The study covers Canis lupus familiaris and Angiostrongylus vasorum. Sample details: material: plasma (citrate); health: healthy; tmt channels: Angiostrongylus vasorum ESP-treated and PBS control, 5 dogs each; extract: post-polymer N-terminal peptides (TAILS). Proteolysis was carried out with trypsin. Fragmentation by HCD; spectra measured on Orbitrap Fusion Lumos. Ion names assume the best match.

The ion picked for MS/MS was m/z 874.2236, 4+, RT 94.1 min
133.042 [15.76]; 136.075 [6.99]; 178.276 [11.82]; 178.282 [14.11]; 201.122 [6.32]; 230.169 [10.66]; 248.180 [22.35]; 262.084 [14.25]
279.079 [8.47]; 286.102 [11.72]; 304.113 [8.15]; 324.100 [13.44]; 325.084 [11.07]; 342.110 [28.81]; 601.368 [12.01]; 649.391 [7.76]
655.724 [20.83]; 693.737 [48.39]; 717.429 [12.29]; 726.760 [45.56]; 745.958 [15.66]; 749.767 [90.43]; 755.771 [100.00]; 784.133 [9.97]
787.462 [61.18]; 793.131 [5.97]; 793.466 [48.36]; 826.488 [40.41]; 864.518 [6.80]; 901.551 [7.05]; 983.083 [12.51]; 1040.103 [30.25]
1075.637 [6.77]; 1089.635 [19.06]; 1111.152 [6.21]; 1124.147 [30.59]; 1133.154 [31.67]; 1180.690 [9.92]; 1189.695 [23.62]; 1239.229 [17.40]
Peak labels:
| m/z | ion |
|---|---|
| 342.110 | y2 |
| 745.958 | b8^2 |
| 901.551 | b11^2 |
| 601.368 | b11^3 |
| 983.083 | b12^2 |
| 655.724 | b12^3 |
| 1040.103 | b13^2 |
| 693.737 | b13^3 |
| 1089.635 | b14^2 |
| 726.760 | b14^3 |
| 1133.154 | b15^2 |
| 755.771 | b15^3 |
| 1189.695 | b16^2 |
| 793.466 | b16^3 |
| 1239.229 | b17^2 |
| 826.488 | b17^3 |
| 324.100 | y2-18 |
| 1124.147 | b15-18^2 |
| 1180.690 | b16-18^2 |
| 201.122 | SL internal |
| 262.084 | TC[Carbamidomethyl] internal |
| 286.102 | SDT-18 internal |
| 304.113 | SDT internal |
| 133.042 | imm(C(cam)) |
| 136.075 | imm(Y) |
| 230.169 | intact tag |
Candidate sequences: {"[TMT6plex]-SVDK[TMT6plex]STGK[TMT6plex]PTLYNVSLVLSDTASTC[Carbamidomethyl]Y": 0.90}
Mods: a TMT 6/10/11-plex tag on the N-terminus, a TMT 6/10/11-plex tag on K4, a TMT 6/10/11-plex tag on K8 and carbamidomethylation on C25; Molecular formula: C145[13C]12H256N33[15N]3O50S; Explained intensity: 70%; Protein match: Ig-like domain-containing protein (A0A8P0TLC0); Residues: 101-126; Order taken from the database: S1-K8, P9-L11, L18-T24, C25-Y26